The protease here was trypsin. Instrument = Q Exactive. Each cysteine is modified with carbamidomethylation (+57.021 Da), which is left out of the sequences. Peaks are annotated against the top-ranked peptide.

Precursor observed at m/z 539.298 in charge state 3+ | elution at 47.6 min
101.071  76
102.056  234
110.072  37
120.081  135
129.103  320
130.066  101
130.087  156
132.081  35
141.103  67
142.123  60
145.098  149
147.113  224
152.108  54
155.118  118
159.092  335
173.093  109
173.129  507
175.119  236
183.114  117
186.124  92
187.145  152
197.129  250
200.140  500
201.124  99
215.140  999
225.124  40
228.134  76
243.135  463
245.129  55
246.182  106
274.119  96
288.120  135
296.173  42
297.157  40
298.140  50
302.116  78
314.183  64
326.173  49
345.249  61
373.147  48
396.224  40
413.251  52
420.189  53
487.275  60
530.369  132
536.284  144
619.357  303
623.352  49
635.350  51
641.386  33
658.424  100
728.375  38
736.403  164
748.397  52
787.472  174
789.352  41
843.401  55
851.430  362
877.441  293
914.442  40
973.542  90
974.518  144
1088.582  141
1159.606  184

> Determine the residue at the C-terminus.
It is lysine (K).

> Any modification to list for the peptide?
None to report.

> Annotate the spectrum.
147.113 -> y1 +K; 246.182 -> y2 +V; 345.249 -> y3 +V; 173.129 -> y3^2+; 530.369 -> y5 +GK; 658.424 -> y6 +Q; 787.472 -> y7 +E; 973.542 -> y8 +W; 487.275 -> y8^2+; 1088.582 -> y9 +D; 1159.606 -> y10 +A; 243.135 -> b2 +LE; 129.103 -> y1-H2O; 130.087 -> y1-NH3; 641.386 -> y6-NH3; 536.284 -> y9-NH3^2+; 225.124 -> b2-H2O; 215.140 -> a2; 145.098 -> internal TA-CO; 173.093 -> internal TA; 186.124 -> internal GK; 274.119 -> internal DW-CO; 288.120 -> internal TAD; 302.116 -> internal DW; 314.183 -> internal QGK; 413.251 -> internal QGKV; 101.071 -> Q immonium; 102.056 -> E immonium; 159.092 -> W immonium

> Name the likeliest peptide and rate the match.
#1 LELTADWEQGKVVK (prob. 0.99)

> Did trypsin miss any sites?
1 skipped, after K11.

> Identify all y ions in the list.
y1, y2, y3, y5, y6, y7, y8, y9 and y10.

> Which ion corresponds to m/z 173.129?
The annotation at m/z 173.129 is y3^2+, which stands for the last 3 residues (VVK), charge 2+.

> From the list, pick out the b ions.
b2.